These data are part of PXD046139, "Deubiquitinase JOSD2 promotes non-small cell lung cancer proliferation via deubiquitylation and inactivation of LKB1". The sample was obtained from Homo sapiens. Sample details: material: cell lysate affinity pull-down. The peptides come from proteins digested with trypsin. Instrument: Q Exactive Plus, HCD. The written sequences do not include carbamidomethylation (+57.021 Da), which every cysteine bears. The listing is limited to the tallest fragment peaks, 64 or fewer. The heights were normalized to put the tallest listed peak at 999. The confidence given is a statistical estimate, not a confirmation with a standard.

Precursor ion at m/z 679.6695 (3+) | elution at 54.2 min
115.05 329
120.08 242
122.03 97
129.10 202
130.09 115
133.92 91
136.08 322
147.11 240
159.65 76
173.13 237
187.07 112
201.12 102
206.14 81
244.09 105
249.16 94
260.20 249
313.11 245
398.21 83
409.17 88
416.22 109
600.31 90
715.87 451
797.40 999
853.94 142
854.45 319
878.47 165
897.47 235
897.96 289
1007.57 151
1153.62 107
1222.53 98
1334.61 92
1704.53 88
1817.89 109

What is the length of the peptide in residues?
18 residues in total.

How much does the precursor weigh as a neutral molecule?
From (m/z − 1.00728) × 3 we get 2035.987 Da.

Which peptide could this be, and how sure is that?
GGESIYGGYFKDENFILK
How sure: 99%

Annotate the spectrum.
y1	147.11
y2	260.20
y7	878.47
y9	1153.62
y12++	715.87
y13++	797.40
y14++	853.94
y15++	897.47
b2	115.05
b3	244.09
y1-H2O	129.10
y1-NH3	130.09
b4-H2O	313.11
int SI-CO	173.13
int GE	187.07
int SI	201.12
F immonium	120.08
Y immonium	136.08
y15++ isotope	897.96

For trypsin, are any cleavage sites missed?
The number of missed sites is 1: after K11.

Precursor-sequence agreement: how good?
The theoretical m/z is 679.6703, which gives an error of -1.2 ppm.

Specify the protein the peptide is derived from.
NK-tumor recognition protein (NKTR, P30414), residues 85 to 102.

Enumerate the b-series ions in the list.
b2 and b3.